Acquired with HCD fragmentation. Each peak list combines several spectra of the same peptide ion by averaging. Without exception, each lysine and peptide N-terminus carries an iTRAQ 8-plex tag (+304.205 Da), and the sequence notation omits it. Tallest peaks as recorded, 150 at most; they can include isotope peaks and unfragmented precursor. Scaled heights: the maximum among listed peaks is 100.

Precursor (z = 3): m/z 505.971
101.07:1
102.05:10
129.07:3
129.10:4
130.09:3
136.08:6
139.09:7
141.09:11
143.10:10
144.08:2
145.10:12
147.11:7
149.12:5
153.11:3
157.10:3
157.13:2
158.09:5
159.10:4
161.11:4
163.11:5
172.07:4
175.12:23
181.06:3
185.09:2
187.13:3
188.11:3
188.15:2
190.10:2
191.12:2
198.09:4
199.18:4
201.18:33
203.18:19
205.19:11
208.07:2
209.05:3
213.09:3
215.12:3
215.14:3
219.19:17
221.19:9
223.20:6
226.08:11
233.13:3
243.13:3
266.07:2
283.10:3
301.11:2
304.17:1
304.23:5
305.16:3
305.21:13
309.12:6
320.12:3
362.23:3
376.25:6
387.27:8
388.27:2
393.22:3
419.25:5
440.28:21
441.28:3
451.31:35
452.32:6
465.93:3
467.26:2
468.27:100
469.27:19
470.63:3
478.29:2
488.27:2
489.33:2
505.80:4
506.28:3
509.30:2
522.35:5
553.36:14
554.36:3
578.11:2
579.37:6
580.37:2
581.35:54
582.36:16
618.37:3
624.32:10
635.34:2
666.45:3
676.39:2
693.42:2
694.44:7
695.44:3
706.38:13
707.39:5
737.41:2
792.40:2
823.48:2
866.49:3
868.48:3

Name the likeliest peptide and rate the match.
YLIENGAK
Confidence: 99%
Other contenders: none close

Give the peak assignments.
102.05: immonium E, 136.08: immonium Y, 283.10: int(ENG-H2O), 301.11: int(ENG), 305.21: tag ion, 440.28: a1, 441.28: a1 iso1, 451.31: y1, 452.32: y1 iso1, 468.27: b1, 469.27: b1 iso1, 522.35: y2, 553.36: a2, 554.36: a2 iso1, 579.37: y3, 580.37: y3 iso1, 581.35: b2, 582.36: b2 iso1, 666.45: a3, 676.39: y4-NH3, 693.42: y4, 694.44: b3, 695.44: b3 iso1, 823.48: b4

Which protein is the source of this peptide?
Phosphoglycerate kinase 1, chloroplastic (PGK1, Q9LD57), residues 126 to 133.

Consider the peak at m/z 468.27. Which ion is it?
m/z 468.27 is labelled b1, which refers to the first residue (Y), charge 1+.

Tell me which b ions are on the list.
b1, b2, b3 and b4.